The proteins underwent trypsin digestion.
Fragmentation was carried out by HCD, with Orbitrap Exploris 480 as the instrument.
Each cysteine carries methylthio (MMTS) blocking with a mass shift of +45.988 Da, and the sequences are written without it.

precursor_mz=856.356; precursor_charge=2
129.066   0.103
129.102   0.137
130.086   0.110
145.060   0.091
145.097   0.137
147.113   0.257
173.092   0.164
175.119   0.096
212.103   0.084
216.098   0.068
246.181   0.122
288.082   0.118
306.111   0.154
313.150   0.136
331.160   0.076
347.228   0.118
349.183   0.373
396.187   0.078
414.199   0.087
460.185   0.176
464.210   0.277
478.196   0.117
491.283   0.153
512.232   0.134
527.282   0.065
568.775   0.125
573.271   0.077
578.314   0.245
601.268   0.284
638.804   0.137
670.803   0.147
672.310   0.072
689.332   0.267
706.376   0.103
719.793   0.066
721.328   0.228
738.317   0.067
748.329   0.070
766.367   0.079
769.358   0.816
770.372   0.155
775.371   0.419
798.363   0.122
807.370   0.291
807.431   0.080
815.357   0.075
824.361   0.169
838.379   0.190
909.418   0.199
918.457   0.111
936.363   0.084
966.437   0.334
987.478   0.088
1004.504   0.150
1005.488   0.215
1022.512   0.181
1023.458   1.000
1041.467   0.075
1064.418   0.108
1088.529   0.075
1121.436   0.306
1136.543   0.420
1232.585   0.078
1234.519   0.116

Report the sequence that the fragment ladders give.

Neutral precursor mass: 1710.697 Da, from m/z 856.356 at charge 2+.

y ladder, read from the C-terminal end, beginning with water plus a proton (19.018):
y1 175.119: +156.101 = R
y3 349.183: +174.064 = a mass that would fit S + S
y4 464.210: +115.027 = D
y5 601.268: +137.058 = H
y6 672.310: +71.042 = A
y7 769.358: +97.048 = P
y8 936.363: +167.005 = S(+79.97)
y ion 1064.418: +128.055 = a gap (could be Q, or A + G, in either order)
y ion 1121.436: +57.018 = G
y ion 1234.519: +113.083 = L/I
Taking the last y ion from MH+ leaves 477.19 = a stretch that the mass alone does not identify

b ions: N-terminus first, starting mass one proton (1.007):
b2 173.092: +172.085 = a gap (could be A + T, in either order)
b4 331.160: +158.068 = a gap (could be A + S, or G + T, in either order)
b5 478.196: +147.036 = M(+15.99)

Together the steps give [172.085][158.068]M[+15.9949]LG[128.055]S[+79.9663]PAHD[174.064]R, with each open stretch written as its mass. Any L could be I.

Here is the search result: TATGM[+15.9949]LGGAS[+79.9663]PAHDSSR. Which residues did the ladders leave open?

TA weighs 172.085, for the gap of 172.085.
TG weighs 158.069, for the gap of 158.068.
GA weighs 128.059, for the gap of 128.055.
SS weighs 174.064, for the gap of 174.064.
Calculated mass 1710.703 Da; observed 1710.697 Da.

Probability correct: 99%
Assigned peaks:
y1 175.119
y3 349.183
y4 464.210
y5 601.268
y6 672.310
y7 769.358
y8 936.363
y10 1064.418
y11 1121.436
y12 1234.519
y14^2+ 719.793
b2 173.092
b4 331.160
b5 478.196
y8-98 838.379
y9-98 909.418
y10-98 966.437
y11-98 1023.458
y11-98^2+ 512.232
y12-98 1136.543
y12-98^2+ 568.775
y14-98^2+ 670.803
y15-98^2+ 721.328
b4-18 313.150
b5-64 414.199
b5-18 460.185
b6-64 527.282
b6-18 573.271
a2 145.097
precursor-98^2+ 807.370
precursor-64^2+ 824.361
internal-GA 129.066
internal-TGM[+15.9949] 306.111